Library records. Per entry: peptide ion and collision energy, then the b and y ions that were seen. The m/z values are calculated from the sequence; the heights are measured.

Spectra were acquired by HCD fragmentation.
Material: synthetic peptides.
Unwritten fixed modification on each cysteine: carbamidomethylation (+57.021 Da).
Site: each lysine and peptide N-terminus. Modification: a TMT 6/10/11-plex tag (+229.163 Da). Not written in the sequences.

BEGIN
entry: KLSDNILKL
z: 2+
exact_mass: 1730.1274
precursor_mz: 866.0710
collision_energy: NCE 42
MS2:
• mz 358.268 abund 3.0 y4^2
• mz 415.289 abund 3.0 y5^2
• mz 451.789 abund 35.0 b4^2
• mz 489.360 abund 73.0 y2
• mz 508.811 abund 46.0 b5^2
• mz 565.353 abund 10.0 b6^2
• mz 587.428 abund 100.0 b1
• mz 602.444 abund 42.0 y3
• mz 621.895 abund 4.0 b7^2
• mz 700.512 abund 26.0 b2
• mz 715.528 abund 11.0 y4
• mz 787.544 abund 13.0 b3
• mz 800.524 abund 14.0 b8^2
• mz 829.571 abund 34.0 y5
• mz 902.571 abund 93.0 b4
• mz 944.598 abund 12.0 y6
• mz 1016.614 abund 72.0 b5
• mz 1031.630 abund 14.0 y7
• mz 1129.698 abund 27.0 b6
• mz 1144.714 abund 10.0 y8
• mz 1242.782 abund 21.0 b7
END

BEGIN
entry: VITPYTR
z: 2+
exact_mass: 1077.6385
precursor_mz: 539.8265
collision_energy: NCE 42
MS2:
• mz 175.119 abund 95.0 y1
• mz 276.167 abund 11.0 y2
• mz 329.239 abund 63.0 b1
• mz 439.230 abund 3.0 y3
• mz 442.323 abund 49.0 b2
• mz 536.283 abund 29.0 y4
• mz 543.370 abund 100.0 b3
• mz 637.330 abund 14.0 y5
• mz 750.414 abund 30.0 y6
• mz 803.486 abund 12.0 b5
END

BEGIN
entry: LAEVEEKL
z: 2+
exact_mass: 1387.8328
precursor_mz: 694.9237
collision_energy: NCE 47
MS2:
• mz 343.254 abund 84.0 b1
• mz 414.291 abund 54.0 b2
• mz 489.360 abund 28.0 y2
• mz 543.334 abund 100.0 b3
• mz 618.402 abund 17.0 y3
• mz 642.402 abund 26.0 b4
• mz 747.445 abund 12.0 y4
• mz 771.445 abund 26.0 b5
• mz 846.513 abund 6.0 y5
• mz 900.488 abund 9.0 b6
• mz 975.556 abund 3.0 y6
• mz 1046.593 abund 6.0 y7
END

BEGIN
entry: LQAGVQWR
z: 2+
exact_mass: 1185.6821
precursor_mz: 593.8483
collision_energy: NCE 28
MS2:
• mz 175.119 abund 91.0 y1
• mz 343.254 abund 100.0 b1
• mz 361.198 abund 15.0 y2
• mz 471.313 abund 42.0 b2
• mz 489.257 abund 9.0 y3
• mz 542.350 abund 23.0 b3
• mz 588.325 abund 4.0 y4
• mz 599.371 abund 44.0 b4
• mz 645.347 abund 27.0 y5
• mz 698.440 abund 61.0 b5
• mz 716.384 abund 29.0 y6
• mz 826.498 abund 80.0 b6
• mz 844.442 abund 68.0 y7
• mz 1012.578 abund 25.0 b7
END

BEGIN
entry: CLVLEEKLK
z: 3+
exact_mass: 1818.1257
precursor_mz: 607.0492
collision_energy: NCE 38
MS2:
• mz 376.276 abund 80.0 y1
• mz 390.201 abund 100.0 b1
• mz 423.812 abund 50.0 y3^2
• mz 488.334 abund 60.0 y4^2
• mz 489.360 abund 39.0 y2
• mz 503.285 abund 63.0 b2
• mz 552.855 abund 29.0 y5^2
• mz 602.353 abund 73.0 b3
• mz 609.397 abund 56.0 y6^2
• mz 658.931 abund 47.0 y7^2
• mz 665.894 abund 35.0 b7^2
• mz 715.473 abund 66.0 y8^2
• mz 722.436 abund 20.0 b8^2
• mz 844.480 abund 27.0 b5
• mz 846.618 abund 6.0 y3
• mz 973.523 abund 14.0 b6
• mz 975.660 abund 6.0 y4
• mz 1104.703 abund 8.0 y5
• mz 1217.787 abund 10.0 y6
END

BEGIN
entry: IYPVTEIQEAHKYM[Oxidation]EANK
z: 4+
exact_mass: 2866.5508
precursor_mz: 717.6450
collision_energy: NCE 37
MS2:
• mz 343.254 abund 34.5 b1
• mz 376.276 abund 31.0 y1
• mz 490.319 abund 20.7 y2
• mz 498.943 abund 6.9 y8^3
• mz 506.318 abund 100.0 b2
• mz 522.622 abund 6.9 y9^3
• mz 561.356 abund 20.7 y3
• mz 603.370 abund 6.9 b3
• mz 623.361 abund 24.1 b12^3
• mz 646.017 abund 6.9 y12^3
• mz 677.715 abund 10.3 b13^3
• mz 679.381 abund 24.1 y7^2
• mz 690.398 abund 20.7 y4
• mz 702.439 abund 58.6 b4
• mz 747.911 abund 24.1 y8^2
• mz 755.909 abund 10.3 b11^2
• mz 783.429 abund 17.2 y9^2
• mz 803.486 abund 31.0 b5
• mz 847.950 abund 17.2 y10^2
• mz 911.980 abund 13.8 y11^2
• mz 932.529 abund 68.9 b6
• mz 934.538 abund 6.9 b12^2
• mz 1045.613 abund 17.2 b7
• mz 1302.714 abund 6.9 b9
END